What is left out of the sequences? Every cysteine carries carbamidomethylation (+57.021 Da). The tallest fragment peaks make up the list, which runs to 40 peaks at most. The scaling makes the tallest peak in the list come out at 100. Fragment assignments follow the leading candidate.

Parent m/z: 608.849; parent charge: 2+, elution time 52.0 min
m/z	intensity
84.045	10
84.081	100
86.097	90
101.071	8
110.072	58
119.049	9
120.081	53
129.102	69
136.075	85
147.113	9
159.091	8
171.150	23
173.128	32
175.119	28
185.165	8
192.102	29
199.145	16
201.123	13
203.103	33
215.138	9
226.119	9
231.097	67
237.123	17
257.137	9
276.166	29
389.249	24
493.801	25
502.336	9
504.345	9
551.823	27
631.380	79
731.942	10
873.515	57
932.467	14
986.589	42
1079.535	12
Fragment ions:
84.045 → imm. E-H2O
86.097 → imm. L/I
175.119 → y1+
203.103 → a2+
215.138 → internal LT
231.097 → b2+
276.166 → y2+
389.249 → y3+
493.801 → y7++
502.336 → y4+
631.380 → y5+
873.515 → y6+
986.589 → y7+
Best match: TELK[+114.0429]ELLTR
Assignment confidence: 99%
Theoretical neutral mass: 1215.6823 Da
Matched intensity: 45%
Backbone bonds with an ion: 7 of 8
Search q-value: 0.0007
Source protein: Protein S100-A4 (S100a4, P07091)
Residues: 32-40
Protein's organism: Mus musculus
Measured neutral mass: 1215.683 Da
Stretches of unproven order: T1-E2

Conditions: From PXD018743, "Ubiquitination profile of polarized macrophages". Taxonomy: Mus musculus. Proteins were digested with trypsin. Fragmentation by HCD; spectra measured on Q Exactive.